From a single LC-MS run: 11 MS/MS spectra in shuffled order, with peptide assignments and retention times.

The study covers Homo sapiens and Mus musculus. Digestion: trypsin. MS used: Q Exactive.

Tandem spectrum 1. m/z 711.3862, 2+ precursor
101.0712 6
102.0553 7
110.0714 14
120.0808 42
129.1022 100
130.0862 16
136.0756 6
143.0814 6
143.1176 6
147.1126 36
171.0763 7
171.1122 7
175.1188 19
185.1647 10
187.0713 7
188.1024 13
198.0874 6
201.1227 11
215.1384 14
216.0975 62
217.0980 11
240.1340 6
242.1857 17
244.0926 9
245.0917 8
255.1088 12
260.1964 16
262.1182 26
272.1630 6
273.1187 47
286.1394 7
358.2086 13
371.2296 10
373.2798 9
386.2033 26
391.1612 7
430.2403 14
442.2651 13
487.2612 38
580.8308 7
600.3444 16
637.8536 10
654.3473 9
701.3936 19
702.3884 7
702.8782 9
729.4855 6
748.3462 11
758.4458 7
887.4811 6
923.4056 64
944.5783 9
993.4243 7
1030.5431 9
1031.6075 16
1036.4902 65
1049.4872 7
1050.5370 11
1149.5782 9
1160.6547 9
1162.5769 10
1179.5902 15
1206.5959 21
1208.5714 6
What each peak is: {"y1+": 147.1126, "y2+": 260.1964, "y3+": 373.2798, "y6+": 729.4855, "y8+": 944.5783, "y9+": 1031.6075, "y10+": 1160.6547, "y10++": 580.8308, "y11++": 637.8536, "b2+": 262.1182, "b3+": 391.1612, "b9+": 1049.4872, "b10+": 1162.5769, "y1-H2O+": 129.1022, "y1-NH3+": 130.0862, "y2-H2O+": 242.1857, "b2-NH3+": 245.0917, "precursor-NH3++": 702.8782, "imm. Q": 101.0712, "imm. E": 102.0553, "imm. F": 120.0808}
Best hit: FNESSQKLDLLK (0.99)
Elution time: 75.6 minutes

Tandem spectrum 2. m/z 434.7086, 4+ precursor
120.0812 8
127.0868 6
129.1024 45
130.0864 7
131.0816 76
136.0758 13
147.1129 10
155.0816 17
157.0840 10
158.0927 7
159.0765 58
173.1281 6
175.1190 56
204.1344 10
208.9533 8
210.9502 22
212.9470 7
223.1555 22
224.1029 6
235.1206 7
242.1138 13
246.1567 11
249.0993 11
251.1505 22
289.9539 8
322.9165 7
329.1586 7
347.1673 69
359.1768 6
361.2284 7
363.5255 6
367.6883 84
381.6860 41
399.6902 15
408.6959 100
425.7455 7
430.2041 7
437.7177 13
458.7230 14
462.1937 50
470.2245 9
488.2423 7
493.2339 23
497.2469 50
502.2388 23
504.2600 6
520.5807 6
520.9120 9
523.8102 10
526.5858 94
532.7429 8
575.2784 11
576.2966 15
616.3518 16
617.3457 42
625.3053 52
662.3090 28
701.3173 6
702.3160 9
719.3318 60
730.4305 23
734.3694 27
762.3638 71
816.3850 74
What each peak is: {"y1+": 175.1190, "y3+": 347.1673, "y4+": 462.1937, "y5+": 575.2784, "y6+": 662.3090, "y7+": 719.3318, "y8+": 816.3850, "y8++": 408.6959, "y15+++": 526.5858, "b2+": 159.0765, "y1-NH3+": 158.0927, "y3-H2O+": 329.1586, "y7-H2O+": 701.3173, "y8-H2O++": 399.6902, "y10-NH3++": 532.7429, "a2+": 131.0816, "precursor-H2O++++": 430.2041, "int(PG-CO)": 127.0868, "int(PG)": 155.0816, "int(PGS-H2O)": 224.1029, "int(HP)": 235.1206, "int(PGS)": 242.1138, "int(PGSID)": 470.2245, "int(PARGD)": 497.2469, "int(PARGDQ)": 625.3053}
Best hit: GTPARGDQHPGSIDGDR (0.99)
Elution time: 28.8 minutes

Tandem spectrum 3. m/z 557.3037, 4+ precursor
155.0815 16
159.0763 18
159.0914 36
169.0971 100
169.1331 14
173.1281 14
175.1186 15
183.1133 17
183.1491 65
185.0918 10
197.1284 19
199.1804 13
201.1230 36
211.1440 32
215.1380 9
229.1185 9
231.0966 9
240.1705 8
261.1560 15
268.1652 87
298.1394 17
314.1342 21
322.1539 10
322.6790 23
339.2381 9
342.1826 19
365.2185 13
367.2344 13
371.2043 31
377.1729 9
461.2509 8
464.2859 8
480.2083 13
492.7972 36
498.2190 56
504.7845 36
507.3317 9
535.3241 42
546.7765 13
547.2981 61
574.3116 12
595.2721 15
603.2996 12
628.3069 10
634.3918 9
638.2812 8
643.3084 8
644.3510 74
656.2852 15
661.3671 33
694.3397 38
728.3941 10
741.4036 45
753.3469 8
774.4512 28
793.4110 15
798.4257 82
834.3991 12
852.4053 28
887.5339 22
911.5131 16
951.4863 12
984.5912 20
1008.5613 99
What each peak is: {"y1+": 175.1186, "y5+": 547.2981, "y6+": 644.3510, "y6++": 322.6790, "y7+": 741.4036, "y7++": 371.2043, "y8+": 798.4257, "y9+": 911.5131, "y10+": 1008.5613, "y10++": 504.7845, "b2+": 159.0763, "b7+": 656.2852, "b8+": 753.3469, "b9+": 852.4053, "b10+": 951.4863, "b7-H2O+": 638.2812, "b9-H2O+": 834.3991, "int(VPA)": 268.1652, "int(PTD)": 314.1342, "int(PAVP)": 365.2185, "int(VVPA)": 367.2344, "int(PVVPA)": 464.2859, "int(PSPTD)": 498.2190, "int(PAVPIG)": 535.3241, "int(PSPTDP)": 595.2721}
Best hit: ASPSPTDPVVPAVPIGPPPAGFR (0.99)
Elution time: 124.5 minutes

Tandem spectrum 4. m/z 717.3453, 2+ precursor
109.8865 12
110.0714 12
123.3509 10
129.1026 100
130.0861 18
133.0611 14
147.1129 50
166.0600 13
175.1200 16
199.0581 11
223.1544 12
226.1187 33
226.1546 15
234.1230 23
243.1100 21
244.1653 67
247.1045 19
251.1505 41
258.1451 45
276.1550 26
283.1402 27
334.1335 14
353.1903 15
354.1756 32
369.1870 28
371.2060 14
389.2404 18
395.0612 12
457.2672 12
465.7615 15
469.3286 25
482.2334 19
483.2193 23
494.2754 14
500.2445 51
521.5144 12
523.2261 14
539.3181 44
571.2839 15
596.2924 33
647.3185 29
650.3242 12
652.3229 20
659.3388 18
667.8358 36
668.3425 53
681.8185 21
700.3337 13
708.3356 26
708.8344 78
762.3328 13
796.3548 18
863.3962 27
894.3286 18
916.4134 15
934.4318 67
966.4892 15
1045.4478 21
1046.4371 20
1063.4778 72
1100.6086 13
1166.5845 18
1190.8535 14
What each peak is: {"y1+": 147.1129, "y2+": 276.1550, "y3+": 389.2404, "y5+": 647.3185, "y7+": 863.3962, "y8+": 934.4318, "y9+": 1063.4778, "y10++": 596.2924, "y12++": 681.8185, "b3+": 243.1100, "b4+": 371.2060, "b5+": 500.2445, "b6+": 571.2839, "b9+": 916.4134, "b10+": 1045.4478, "b10++": 523.2261, "y1-H2O+": 129.1026, "y1-NH3+": 130.0861, "y2-H2O+": 258.1451, "y9-NH3+": 1046.4371, "b4-H2O+": 353.1903, "b4-NH3+": 354.1756, "b5-H2O+": 482.2334, "b5-NH3+": 483.2193, "precursor-H2O++": 708.3356, "precursor-NH3++": 708.8344}
Best hit: AGNKEATDEELEK (0.90)
Elution time: 29.1 minutes

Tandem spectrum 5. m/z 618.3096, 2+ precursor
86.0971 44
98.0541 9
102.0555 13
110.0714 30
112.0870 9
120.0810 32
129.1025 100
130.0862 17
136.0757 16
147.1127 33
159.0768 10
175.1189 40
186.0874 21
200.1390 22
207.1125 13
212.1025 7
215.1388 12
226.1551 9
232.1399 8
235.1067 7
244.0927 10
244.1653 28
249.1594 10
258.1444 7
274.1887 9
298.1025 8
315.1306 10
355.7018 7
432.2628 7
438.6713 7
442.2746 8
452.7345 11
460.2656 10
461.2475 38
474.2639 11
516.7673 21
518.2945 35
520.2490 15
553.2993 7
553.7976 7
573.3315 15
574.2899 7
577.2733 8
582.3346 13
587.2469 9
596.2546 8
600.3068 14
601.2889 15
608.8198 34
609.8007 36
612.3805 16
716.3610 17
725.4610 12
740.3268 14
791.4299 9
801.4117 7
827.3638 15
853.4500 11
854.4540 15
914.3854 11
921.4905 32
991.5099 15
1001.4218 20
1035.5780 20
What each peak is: {"y1+": 175.1189, "y2+": 232.1399, "y4+": 474.2639, "y5+": 573.3315, "y6++": 355.7018, "y8+": 921.4905, "y8++": 461.2475, "b2+": 186.0874, "b3+": 315.1306, "y8-NH3++": 452.7345, "y9-H2O++": 516.7673, "b3-NH3+": 298.1025, "precursor-NH3++": 609.8007, "int(PNHVE)": 577.2733, "imm. L/I": 86.0971, "imm. E": 102.0555, "imm. H": 110.0714, "imm. R-NH3": 112.0870}
Best hit: ANEPNHVELGR (0.99)
Elution time: 37.2 minutes

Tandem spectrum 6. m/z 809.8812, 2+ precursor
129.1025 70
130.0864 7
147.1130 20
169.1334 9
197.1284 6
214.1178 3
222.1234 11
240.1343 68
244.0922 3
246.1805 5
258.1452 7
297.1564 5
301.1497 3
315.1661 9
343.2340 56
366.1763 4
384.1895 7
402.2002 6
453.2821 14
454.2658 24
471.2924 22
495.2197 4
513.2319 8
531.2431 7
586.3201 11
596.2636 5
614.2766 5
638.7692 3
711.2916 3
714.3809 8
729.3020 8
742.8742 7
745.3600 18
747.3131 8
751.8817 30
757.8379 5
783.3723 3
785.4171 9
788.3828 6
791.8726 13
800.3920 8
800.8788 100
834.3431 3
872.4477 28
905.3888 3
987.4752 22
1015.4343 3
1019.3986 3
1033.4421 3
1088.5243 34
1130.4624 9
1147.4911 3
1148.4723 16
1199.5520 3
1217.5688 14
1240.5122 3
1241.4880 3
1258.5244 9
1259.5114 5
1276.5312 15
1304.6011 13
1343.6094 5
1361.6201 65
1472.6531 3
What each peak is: {"y1+": 147.1130, "y2+": 246.1805, "y3+": 343.2340, "y4+": 471.2924, "y5+": 586.3201, "y6+": 714.3809, "y7+": 785.4171, "y8+": 872.4477, "y9+": 987.4752, "y10+": 1088.5243, "y11+": 1217.5688, "y12+": 1304.6011, "y13+": 1361.6201, "y14++": 745.3600, "b2+": 258.1452, "b3+": 315.1661, "b4+": 402.2002, "b5+": 531.2431, "b7+": 747.3131, "b8+": 834.3431, "b9+": 905.3888, "b10+": 1033.4421, "b11+": 1148.4723, "b12+": 1276.5312, "b12++": 638.7692, "b14+": 1472.6531, "y1-H2O+": 129.1025, "y1-NH3+": 130.0864, "y4-H2O+": 453.2821, "y4-NH3+": 454.2658, "y11-H2O+": 1199.5520, "y13-H2O+": 1343.6094, "b2-H2O+": 240.1343, "b3-H2O+": 297.1564, "b4-H2O+": 384.1895, "b5-H2O+": 513.2319, "b6-H2O+": 614.2766, "b7-H2O+": 729.3020, "b10-H2O+": 1015.4343, "b11-H2O+": 1130.4624, "b12-H2O+": 1258.5244, "b12-NH3+": 1259.5114, "precursor-H2O++": 800.8788, "int(PV-CO)": 169.1334, "int(PV)": 197.1284, "int(QD)": 244.0922}
Best hit: EKGSETDSAQDQPVK (0.99)
Elution time: 26.0 minutes

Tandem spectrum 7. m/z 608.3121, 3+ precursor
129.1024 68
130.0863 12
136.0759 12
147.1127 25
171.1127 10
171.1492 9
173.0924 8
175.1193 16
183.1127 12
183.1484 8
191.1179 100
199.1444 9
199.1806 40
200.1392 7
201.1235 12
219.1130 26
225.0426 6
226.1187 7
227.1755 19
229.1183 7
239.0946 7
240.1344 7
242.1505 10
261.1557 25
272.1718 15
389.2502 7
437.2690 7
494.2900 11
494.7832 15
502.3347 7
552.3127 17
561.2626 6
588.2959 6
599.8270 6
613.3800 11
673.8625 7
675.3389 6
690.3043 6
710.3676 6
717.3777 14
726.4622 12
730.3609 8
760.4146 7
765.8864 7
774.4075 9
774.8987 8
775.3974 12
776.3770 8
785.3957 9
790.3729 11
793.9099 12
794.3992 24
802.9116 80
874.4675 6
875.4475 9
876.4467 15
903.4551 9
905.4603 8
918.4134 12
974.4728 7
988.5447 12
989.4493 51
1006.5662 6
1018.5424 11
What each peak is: {"y1+": 147.1127, "y2+": 261.1557, "y3+": 389.2502, "y4+": 502.3347, "y6+": 760.4146, "y7+": 875.4475, "y11++": 673.8625, "y12++": 717.3777, "y14++": 802.9116, "y15++": 876.4467, "b2+": 219.1130, "y1-H2O+": 129.1024, "y1-NH3+": 130.0863, "y13-NH3++": 765.8864, "y14-H2O++": 793.9099, "y14-NH3++": 794.3992, "a2+": 191.1179, "int(LD-CO)": 201.1235, "int(LD)": 229.1183}
Best hit: AFGNSTEKLDEELKNK (0.99)
Elution time: 68.3 minutes

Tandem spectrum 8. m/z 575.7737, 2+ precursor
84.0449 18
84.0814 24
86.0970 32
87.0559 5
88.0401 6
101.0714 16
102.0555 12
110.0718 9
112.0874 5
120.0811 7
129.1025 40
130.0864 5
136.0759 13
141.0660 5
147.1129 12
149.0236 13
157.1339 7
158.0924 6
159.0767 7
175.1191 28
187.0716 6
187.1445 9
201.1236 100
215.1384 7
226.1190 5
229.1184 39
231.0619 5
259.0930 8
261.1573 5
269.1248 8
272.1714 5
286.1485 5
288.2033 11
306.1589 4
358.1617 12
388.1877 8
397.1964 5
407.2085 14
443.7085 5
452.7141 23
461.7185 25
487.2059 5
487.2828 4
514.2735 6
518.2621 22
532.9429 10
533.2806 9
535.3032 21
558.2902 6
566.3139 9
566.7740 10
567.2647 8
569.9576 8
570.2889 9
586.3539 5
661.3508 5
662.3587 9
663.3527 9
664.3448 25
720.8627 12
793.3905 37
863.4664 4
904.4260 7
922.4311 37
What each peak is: {"y1+": 175.1191, "y2+": 306.1589, "y3+": 407.2085, "y4+": 535.3032, "y5+": 664.3448, "y6+": 793.3905, "y6++": 397.1964, "y7+": 922.4311, "y7++": 461.7185, "y8++": 518.2621, "b2+": 229.1184, "b3+": 358.1617, "b4+": 487.2059, "y1-NH3+": 158.0924, "y7-H2O+": 904.4260, "y7-H2O++": 452.7141, "a1+": 88.0401, "a2+": 201.1236, "precursor-H2O++": 566.7740, "precursor-NH3++": 567.2647, "int(EE)": 259.0930, "imm. E-H2O": 84.0449, "imm. K-NH3": 84.0814, "imm. L/I": 86.0970, "imm. E": 102.0555, "imm. R-NH3": 112.0874}
Best hit: DLEEEKTMR (0.99)
Elution time: 38.3 minutes

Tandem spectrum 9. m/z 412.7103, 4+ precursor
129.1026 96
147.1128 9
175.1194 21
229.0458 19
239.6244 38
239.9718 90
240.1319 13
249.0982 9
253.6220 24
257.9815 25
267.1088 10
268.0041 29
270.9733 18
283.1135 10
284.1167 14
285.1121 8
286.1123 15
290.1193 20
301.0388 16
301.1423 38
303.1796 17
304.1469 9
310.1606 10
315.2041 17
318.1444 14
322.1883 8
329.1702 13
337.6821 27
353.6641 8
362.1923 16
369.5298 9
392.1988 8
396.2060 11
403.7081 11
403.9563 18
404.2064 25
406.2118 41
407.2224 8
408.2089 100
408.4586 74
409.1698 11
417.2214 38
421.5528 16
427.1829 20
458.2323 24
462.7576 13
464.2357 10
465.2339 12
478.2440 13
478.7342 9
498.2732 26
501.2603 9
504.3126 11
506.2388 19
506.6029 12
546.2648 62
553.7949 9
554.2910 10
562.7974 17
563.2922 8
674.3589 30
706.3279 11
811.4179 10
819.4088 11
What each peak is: {"y1+": 175.1194, "y2+": 303.1796, "y3+": 417.2214, "y4+": 546.2648, "y5+": 674.3589, "y5++": 337.6821, "y6+": 811.4179, "y6++": 406.2118, "y7++": 462.7576, "y8++": 498.2732, "y9++": 562.7974, "y11+++": 464.2357, "y5-NH3++": 329.1702, "y9-H2O++": 553.7949, "b2-H2O+": 240.1319, "b4-H2O+": 506.2388, "b4-H2O++": 253.6220, "b5-H2O++": 318.1444, "b6-H2O++": 353.6641, "b7-H2O+": 819.4088, "b8-H2O++": 478.7342, "precursor-H2O++++": 408.2089, "precursor-NH3++++": 408.4586, "int(EH-H2O)": 249.0982, "int(EH)": 267.1088, "int(ALH)": 322.1883}
Best hit: EKEHEALHKENQR (0.99)
Elution time: 21.8 minutes

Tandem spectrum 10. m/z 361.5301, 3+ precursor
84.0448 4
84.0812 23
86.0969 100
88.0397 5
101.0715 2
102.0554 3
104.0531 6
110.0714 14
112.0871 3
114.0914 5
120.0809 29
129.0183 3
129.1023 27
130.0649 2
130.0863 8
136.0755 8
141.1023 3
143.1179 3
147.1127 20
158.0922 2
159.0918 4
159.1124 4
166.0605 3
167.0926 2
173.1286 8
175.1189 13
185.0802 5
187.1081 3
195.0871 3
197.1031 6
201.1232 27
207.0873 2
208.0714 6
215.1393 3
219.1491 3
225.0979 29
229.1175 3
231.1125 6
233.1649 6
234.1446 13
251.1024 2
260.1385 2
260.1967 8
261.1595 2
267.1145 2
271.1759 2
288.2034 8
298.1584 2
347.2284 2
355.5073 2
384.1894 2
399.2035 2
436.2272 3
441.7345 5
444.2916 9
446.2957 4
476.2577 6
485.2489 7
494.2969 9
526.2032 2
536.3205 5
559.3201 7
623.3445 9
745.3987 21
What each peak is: {"y1+": 175.1189, "y2+": 288.2034, "y4+": 444.2916, "y5+": 559.3201, "y6+": 745.3987, "y7++": 441.7345, "y8++": 485.2489, "b2+": 201.1232, "y1-NH3+": 158.0922, "y2-NH3+": 271.1759, "a2+": 173.1286, "int(SH-CO)": 197.1031, "int(SH-H2O)": 207.0873, "int(SH)": 225.0979, "int(SHWD)": 526.2032, "imm. L/I": 86.0969, "imm. D": 88.0397, "imm. H": 110.0714, "imm. R-NH3": 112.0871, "imm. W": 159.0918}
Best hit: ISHWDGVIR (0.99)
Elution time: 64.2 minutes

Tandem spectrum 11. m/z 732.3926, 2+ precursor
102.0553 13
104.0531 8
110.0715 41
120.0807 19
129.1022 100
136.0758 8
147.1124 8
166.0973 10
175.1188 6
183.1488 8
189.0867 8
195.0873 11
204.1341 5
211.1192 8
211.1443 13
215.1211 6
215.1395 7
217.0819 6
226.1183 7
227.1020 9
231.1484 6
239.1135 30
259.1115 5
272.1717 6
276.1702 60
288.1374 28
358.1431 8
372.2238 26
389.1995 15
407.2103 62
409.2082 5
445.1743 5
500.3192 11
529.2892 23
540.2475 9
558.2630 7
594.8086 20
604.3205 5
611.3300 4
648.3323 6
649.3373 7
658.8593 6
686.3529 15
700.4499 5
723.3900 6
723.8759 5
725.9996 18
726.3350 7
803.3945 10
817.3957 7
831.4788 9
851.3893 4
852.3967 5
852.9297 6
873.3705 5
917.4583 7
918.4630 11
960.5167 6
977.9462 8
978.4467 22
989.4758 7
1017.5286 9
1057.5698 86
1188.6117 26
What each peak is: {"y1+": 147.1124, "y3+": 372.2238, "y4+": 500.3192, "y7+": 831.4788, "y8+": 960.5167, "y9+": 1057.5698, "y9++": 529.2892, "y10+": 1188.6117, "y10++": 594.8086, "y11++": 658.8593, "b2+": 276.1702, "b3+": 407.2103, "y1-H2O+": 129.1022, "b3-H2O+": 389.1995, "precursor-H2O++": 723.3900, "precursor-NH3++": 723.8759, "int(PQ)": 226.1183, "int(PE)": 227.1020, "int(MPE)": 358.1431, "int(PEMS)": 445.1743, "int(PEMSIK)": 686.3529, "imm. E": 102.0553, "imm. M": 104.0531, "imm. F": 120.0807}
Best hit: FKMPEMSIKPQK (0.99)
Elution time: 76.0 minutes